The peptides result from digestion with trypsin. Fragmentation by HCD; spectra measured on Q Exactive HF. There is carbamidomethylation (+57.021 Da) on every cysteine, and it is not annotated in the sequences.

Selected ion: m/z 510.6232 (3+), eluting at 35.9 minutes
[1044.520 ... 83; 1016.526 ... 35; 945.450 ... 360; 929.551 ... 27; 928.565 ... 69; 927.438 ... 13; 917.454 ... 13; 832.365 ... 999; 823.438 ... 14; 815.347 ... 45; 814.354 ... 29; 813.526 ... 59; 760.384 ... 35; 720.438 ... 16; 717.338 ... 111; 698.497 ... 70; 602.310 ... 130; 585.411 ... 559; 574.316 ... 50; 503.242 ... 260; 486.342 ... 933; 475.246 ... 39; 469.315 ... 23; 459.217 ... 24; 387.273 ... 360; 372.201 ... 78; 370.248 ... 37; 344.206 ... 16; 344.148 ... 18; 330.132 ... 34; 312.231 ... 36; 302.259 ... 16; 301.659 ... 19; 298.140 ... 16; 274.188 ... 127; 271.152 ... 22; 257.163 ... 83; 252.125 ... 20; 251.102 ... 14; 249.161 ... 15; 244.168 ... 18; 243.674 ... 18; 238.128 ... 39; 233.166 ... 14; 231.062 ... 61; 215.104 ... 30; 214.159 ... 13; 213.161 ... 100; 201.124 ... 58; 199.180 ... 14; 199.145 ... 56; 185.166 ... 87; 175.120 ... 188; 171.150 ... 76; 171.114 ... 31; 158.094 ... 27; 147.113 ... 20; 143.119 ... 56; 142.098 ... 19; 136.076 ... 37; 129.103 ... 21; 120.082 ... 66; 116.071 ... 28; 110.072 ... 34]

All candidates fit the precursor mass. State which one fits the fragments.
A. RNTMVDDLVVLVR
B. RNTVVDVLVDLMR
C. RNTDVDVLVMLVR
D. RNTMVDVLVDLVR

The answer is A. Looking at matched b and y ions, we get 18 for A, 3 for B, 5 for C and 11 for D.

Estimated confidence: very strong
What each peak is:
158.094: y1-NH3
171.150: internal VV-CO
175.120: y1
185.166: internal LV-CO
199.145: internal VV
213.161: internal LV
215.104: internal VD
231.062: internal DD
243.674: y4^2
252.125: b4^2
257.163: y2-NH3
271.152: b2
274.188: y2
301.659: b5^2
312.231: internal LVV
330.132: internal VDD
344.148: internal DDL
344.206: a3
370.248: y3-NH3
372.201: b3
387.273: y3
469.315: y4-NH3
475.246: a4
486.342: y4
503.242: b4
574.316: a5
585.411: y5
602.310: b5
698.497: y6
717.338: b6
813.526: y7
814.354: b7-H2O
815.347: b7-NH3
832.365: b7
917.454: a8
927.438: b8-H2O
945.450: b8
1016.526: a9
1044.520: b9